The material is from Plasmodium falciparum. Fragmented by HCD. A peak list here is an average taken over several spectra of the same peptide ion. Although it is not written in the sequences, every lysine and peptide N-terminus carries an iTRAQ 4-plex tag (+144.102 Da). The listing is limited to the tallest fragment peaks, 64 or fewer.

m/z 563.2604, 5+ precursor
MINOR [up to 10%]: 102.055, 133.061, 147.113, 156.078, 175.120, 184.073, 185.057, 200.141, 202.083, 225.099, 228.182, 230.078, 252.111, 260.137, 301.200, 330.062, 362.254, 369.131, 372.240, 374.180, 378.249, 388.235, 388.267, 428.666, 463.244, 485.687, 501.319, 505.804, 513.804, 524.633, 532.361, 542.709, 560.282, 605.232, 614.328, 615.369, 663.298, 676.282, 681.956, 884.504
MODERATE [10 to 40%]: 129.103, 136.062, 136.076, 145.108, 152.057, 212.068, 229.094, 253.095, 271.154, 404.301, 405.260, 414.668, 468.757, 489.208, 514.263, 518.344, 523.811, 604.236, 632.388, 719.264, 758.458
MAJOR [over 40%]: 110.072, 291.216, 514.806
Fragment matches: 110.07 -> Imm-H; 145.11 -> intact tag; 260.14 -> b1+; 291.22 -> y1+; 374.18 -> b2+; 404.30 -> y2+; 428.67 -> b6++; 485.69 -> b7++; 489.21 -> b3+; 501.32 -> y3-NH3+; 518.34 -> y3+; 542.71 -> b8++; 604.24 -> b4+; 605.23 -> b4+ isotope; 615.37 -> NIKD internal; 632.39 -> y4+; 663.30 -> y10-H2O++; 681.96 -> b15+++; 719.26 -> b5+
Candidate: DNDDDHNNIKDNDDDHNNIK (confidence 0.99)
PTMs: only the fixed ones
Bonds covered: 13 of 19